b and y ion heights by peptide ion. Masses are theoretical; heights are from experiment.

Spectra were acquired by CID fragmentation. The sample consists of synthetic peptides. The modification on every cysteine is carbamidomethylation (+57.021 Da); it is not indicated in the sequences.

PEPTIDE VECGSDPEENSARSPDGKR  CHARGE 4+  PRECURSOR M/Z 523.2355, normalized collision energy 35
175.119  1 "y1"; 180.621  1 "y3^2+"; 191.443  1 "y5^3+"; 229.118  7 "b2"; 286.661  1 "y5^2+"
303.214  1 "y2"; 325.177  1 "y9^3+"; 330.177  1 "y6^2+"; 360.235  1 "y3"; 363.192  1 "y10^3+"
389.149  3 "b3"; 406.206  1 "y11^3+"; 408.228  1 "y7^2+"; 443.746  3 "y8^2+"; 446.170  1 "b4"
449.220  1 "y12^3+"; 475.262  3 "y4"; 481.571  21 "y13^3+"; 487.262  2 "y9^2+"; 533.202  1 "b5"
544.284  7 "y10^2+"; 548.924  2 "y15^3+"; 567.931  18 "y16^3+"; 572.315  1 "y5"; 608.805  7 "y11^2+"
621.275  100 "y17^3+"; 639.274  1 "b18^3+"; 648.229  4 "b6"; 659.347  1 "y6"; 664.289  2 "y18^3+"
673.326  1 "y12^2+"; 721.853  6 "y13^2+"; 745.282  1 "b7"; 759.810  1 "b14^2+"; 779.366  1 "y14^2+"
808.336  1 "b15^2+"; 815.448  1 "y7"; 822.882  1 "y15^2+"; 865.850  1 "b16^2+"; 874.325  1 "b8"
894.360  1 "b17^2+"; 958.408  1 "b18^2+"; 1003.367  1 "b9"

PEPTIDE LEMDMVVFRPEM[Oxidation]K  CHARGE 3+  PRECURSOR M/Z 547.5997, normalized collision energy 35
212.099  1 "y3^2+"; 243.134  17 "b2"; 294.148  1 "y2"; 338.676  1 "y5^2+"; 374.174  1 "b3"
412.210  1 "y6^2+"; 461.744  3 "y7^2+"; 489.201  1 "b4"; 511.279  3 "y8^2+"; 520.244  2 "y4"
561.278  1 "b9^2+"; 576.799  5 "y9^2+"; 609.804  1 "b10^2+"; 620.242  1 "b5"; 634.312  10 "y10^2+"
674.325  1 "b11^2+"; 676.345  1 "y5"; 699.833  100 "y11^2+"; 719.310  1 "b6"; 747.843  1 "b12^2+"
764.354  22 "y12^2+"; 818.379  1 "b7"; 823.413  1 "y6"; 922.482  1 "y7"; 965.447  1 "b8"
1021.550  1 "y8"; 1121.548  1 "b9"; 1152.590  1 "y9"; 1218.601  1 "b10"; 1267.617  1 "y10"
1347.644  1 "b11"

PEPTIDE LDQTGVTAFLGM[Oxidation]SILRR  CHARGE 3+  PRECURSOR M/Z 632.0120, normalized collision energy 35
229.118  7 "b2"; 279.198  1 "y4^2+"; 331.220  1 "y2"; 357.177  5 "b3"; 396.231  1 "y6^2+"
424.742  1 "y7^2+"; 444.304  1 "y3"; 458.225  7 "b4"; 481.284  1 "y8^2+"; 515.246  2 "b5"
554.818  4 "y9^2+"; 590.337  8 "y10^2+"; 614.314  13 "b6"; 640.861  26 "y11^2+"; 644.420  1 "y5"
690.395  17 "y12^2+"; 715.362  1 "b7"; 718.906  53 "y13^2+"; 769.430  86 "y14^2+"; 786.399  1 "b8"
791.456  1 "y6"; 833.459  100 "y15^2+"; 848.477  1 "y7"; 860.459  1 "b16^2+"; 890.972  42 "y16^2+"
933.468  1 "b9"; 961.561  1 "y8"; 1046.552  1 "b10"; 1103.573  1 "b11"; 1108.630  1 "y9"
1179.667  1 "y10"; 1280.714  1 "y11"; 1337.641  1 "b13"

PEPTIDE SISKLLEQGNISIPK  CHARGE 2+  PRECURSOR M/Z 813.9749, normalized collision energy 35
244.166  25 "y2"; 288.155  1 "b3"; 357.250  8 "y3"; 386.234  1 "b7^2+"; 416.250  5 "b4"
428.748  1 "y8^2+"; 444.282  15 "y4"; 450.263  1 "b8^2+"; 493.269  3 "y9^2+"; 529.334  17 "b5"
535.796  3 "b10^2+"; 557.366  7 "y5"; 592.338  4 "b11^2+"; 606.353  1 "y11^2+"; 635.854  1 "b12^2+"
642.419  22 "b6"; 670.401  15 "y12^2+"; 671.409  7 "y6"; 692.396  2 "b13^2+"; 713.917  41 "y13^2+"
728.430  28 "y7"; 740.922  2 "b14^2+"; 770.459  4 "y14^2+"; 771.461  37 "b7"; 856.489  39 "y8"
899.520  11 "b8"; 956.541  5 "b9"; 985.531  44 "y9"; 1070.584  7 "b10"; 1098.615  48 "y10"
1183.668  23 "b11"; 1211.699  28 "y11"; 1270.700  15 "b12"; 1339.794  1 "y12"; 1383.784  100 "b13"
1426.826  2 "y13"; 1480.837  2 "b14"

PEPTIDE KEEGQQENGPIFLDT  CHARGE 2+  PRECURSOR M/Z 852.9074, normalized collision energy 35
258.145  1 "b2"; 348.177  3 "y3"; 387.187  2 "b3"; 415.188  1 "b7^2+"; 444.209  1 "b4"
472.209  1 "b8^2+"; 495.245  16 "y4"; 549.247  1 "b10^2+"; 572.267  10 "b5"; 605.789  4 "b11^2+"
679.323  17 "b12^2+"; 700.326  12 "b6"; 705.382  11 "y6"; 735.865  46 "b13^2+"; 762.403  16 "y7"
793.378  100 "b14^2+"; 829.369  19 "b7"; 876.446  10 "y8"; 943.412  22 "b8"; 1000.433  12 "b9"
1005.489  7 "y9"; 1097.486  2 "b10"; 1133.547  6 "y10"; 1210.570  64 "b11"; 1261.606  1 "y11"
1318.627  2 "y12"; 1357.638  23 "b12"; 1447.670  2 "y13"; 1470.722  4 "b13"; 1576.713  1 "y14"

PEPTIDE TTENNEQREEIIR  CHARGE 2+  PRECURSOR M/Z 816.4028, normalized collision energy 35
288.203  6 "y2"; 332.145  1 "b3"; 401.287  30 "y3"; 408.240  1 "y6^2+"; 446.188  1 "b4"
472.270  15 "y7^2+"; 487.220  1 "b8^2+"; 530.330  32 "y4"; 536.791  3 "y8^2+"; 551.742  1 "b9^2+"
560.231  2 "b5"; 593.812  5 "y9^2+"; 616.263  7 "b10^2+"; 650.834  100 "y10^2+"; 659.372  18 "y5"
689.274  4 "b6"; 715.355  7 "y11^2+"; 729.347  1 "b12^2+"; 817.332  1 "b7"; 943.532  11 "y7"
973.433  8 "b8"; 1072.575  1 "y8"; 1102.476  21 "b9"; 1186.617  1 "y9"; 1231.519  38 "b10"
1300.660  2 "y10"; 1344.603  17 "b11"; 1429.703  10 "y11"; 1457.687  35 "b12"

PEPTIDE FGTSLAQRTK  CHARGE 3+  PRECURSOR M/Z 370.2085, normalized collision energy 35
147.113  2 "y1"; 205.097  18 "b2"; 248.160  1 "y2"; 266.664  2 "y4^2+"; 302.182  4 "y5^2+"
306.145  10 "b3"; 358.724  15 "y6^2+"; 402.240  19 "y7^2+"; 404.262  2 "y3"; 431.233  4 "b8^2+"
452.764  84 "y8^2+"; 481.275  100 "y9^2+"; 481.756  78 "b9^2+"; 506.261  3 "b5"; 532.320  4 "y4"
577.298  1 "b6"; 603.357  1 "y5"; 716.441  1 "y6"; 803.473  1 "y7"

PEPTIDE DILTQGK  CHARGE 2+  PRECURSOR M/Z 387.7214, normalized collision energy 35
147.113  1 "y1"; 204.134  1 "y2"; 217.124  1 "y4^2+"; 229.118  40 "b2"; 273.666  1 "y5^2+"
330.208  1 "y6^2+"; 332.193  2 "y3"; 342.202  8 "b3"; 433.241  16 "y4"; 443.250  1 "b4"
546.325  100 "y5"; 571.309  1 "b5"; 628.330  1 "b6"; 659.409  1 "y6"

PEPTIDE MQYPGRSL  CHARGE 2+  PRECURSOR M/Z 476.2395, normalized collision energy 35
132.102  1 "y1"; 216.632  1 "y4^2+"; 219.134  1 "y2"; 260.106  64 "b2"; 265.158  2 "y5^2+"
346.690  7 "y6^2+"; 367.176  1 "b6^2+"; 375.235  1 "y3"; 410.692  9 "b7^2+"; 410.719  9 "y7^2+"
423.170  62 "b3"; 432.257  4 "y4"; 520.222  1 "b4"; 529.309  97 "y5"; 577.244  1 "b5"
692.373  100 "y6"; 733.345  2 "b6"; 820.377  5 "b7"; 820.431  5 "y7"

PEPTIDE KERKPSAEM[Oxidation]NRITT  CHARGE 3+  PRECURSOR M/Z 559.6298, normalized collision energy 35
221.113  9 "y2"; 245.653  1 "y4^2+"; 258.145  3 "b2"; 271.674  2 "b4^2+"; 320.200  6 "b5^2+"
334.197  2 "y3"; 363.716  13 "b6^2+"; 376.192  6 "y6^2+"; 399.235  31 "b7^2+"; 414.246  12 "b3"
463.756  91 "b8^2+"; 476.232  2 "y8^2+"; 490.298  13 "y4"; 542.341  66 "b4"; 568.274  9 "y10^2+"
594.296  6 "b10^2+"; 604.341  40 "y5"; 632.322  14 "y11^2+"; 639.394  2 "b5"; 672.346  29 "b11^2+"
710.372  70 "y12^2+"; 726.426  4 "b6"; 728.888  62 "b12^2+"; 751.377  48 "y6"; 774.894  100 "y13^2+"
779.412  30 "b13^2+"; 797.463  8 "b7"; 880.419  18 "y7"; 926.505  6 "b8"; 951.456  9 "y8"
1038.488  3 "y9"; 1073.541  1 "b9"; 1135.541  2 "y10"; 1187.584  1 "b10"; 1263.636  1 "y11"
1419.737  1 "y12"

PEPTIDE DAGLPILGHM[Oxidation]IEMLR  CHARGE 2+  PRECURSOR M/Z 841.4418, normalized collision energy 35
244.093  2 "b3"; 288.203  1 "y2"; 357.177  3 "b4"; 419.243  3 "y3"; 454.230  1 "b5"
473.236  1 "y7^2+"; 511.260  1 "b10^2+"; 548.286  3 "y4"; 558.289  5 "y9^2+"; 567.314  3 "b6"
614.831  1 "y10^2+"; 661.370  4 "y5"; 663.357  100 "y11^2+"; 680.398  4 "b7"; 719.899  4 "y12^2+"
737.419  3 "b8"; 748.410  9 "y13^2+"; 754.386  1 "b14^2+"; 783.928  24 "y14^2+"; 808.406  6 "y6"
874.478  3 "b9"; 945.464  7 "y7"; 1002.486  24 "y8"; 1021.514  2 "b10"; 1115.570  13 "y9"
1134.598  1 "b11"; 1228.654  2 "y10"; 1263.640  2 "b12"; 1325.707  28 "y11"; 1394.681  1 "b13"
1438.791  1 "y12"; 1495.812  1 "y13"; 1507.765  2 "b14"

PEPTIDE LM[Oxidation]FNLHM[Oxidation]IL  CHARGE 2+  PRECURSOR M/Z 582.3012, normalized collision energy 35
245.186  8 "y2"; 261.127  15 "b2"; 321.686  1 "y5^2+"; 386.694  2 "b6^2+"; 392.221  6 "y3"
408.195  6 "b3"; 452.241  5 "y7^2+"; 460.212  32 "b7^2+"; 516.754  100 "b8^2+"; 522.238  5 "b4"
525.759  14 "y8^2+"; 529.280  22 "y4"; 635.322  7 "b5"; 642.364  4 "y5"; 756.407  12 "y6"
772.381  12 "b6"; 903.476  59 "y7"; 919.416  15 "b7"; 1032.500  3 "b8"; 1050.511  3 "y8"

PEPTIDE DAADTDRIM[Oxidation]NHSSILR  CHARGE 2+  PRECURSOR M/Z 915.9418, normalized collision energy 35
258.108  2 "b3"; 288.203  1 "y2"; 373.135  2 "b4"; 401.287  2 "y3"; 429.701  1 "b8^2+"
474.183  3 "b5"; 487.248  2 "y8^2+"; 488.319  3 "y4"; 503.219  2 "b9^2+"; 543.790  2 "y9^2+"
560.240  3 "b10^2+"; 575.351  4 "y5"; 589.210  1 "b6"; 621.840  41 "y10^2+"; 672.286  3 "b12^2+"
679.354  3 "y11^2+"; 712.410  12 "y6"; 715.802  4 "b13^2+"; 729.878  68 "y12^2+"; 745.311  4 "b7"
772.344  2 "b14^2+"; 787.391  6 "y13^2+"; 822.910  5 "y14^2+"; 826.453  71 "y7"; 828.886  5 "b15^2+"
858.428  100 "y15^2+"; 973.488  2 "y8"; 1005.431  2 "b9"; 1086.572  1 "y9"; 1119.474  4 "b10"
1242.674  1 "y10"; 1256.532  3 "b11"; 1343.564  2 "b12"; 1357.700  1 "y11"; 1543.681  2 "b14"
1573.775  1 "y13"; 1644.812  1 "y14"; 1656.765  5 "b15"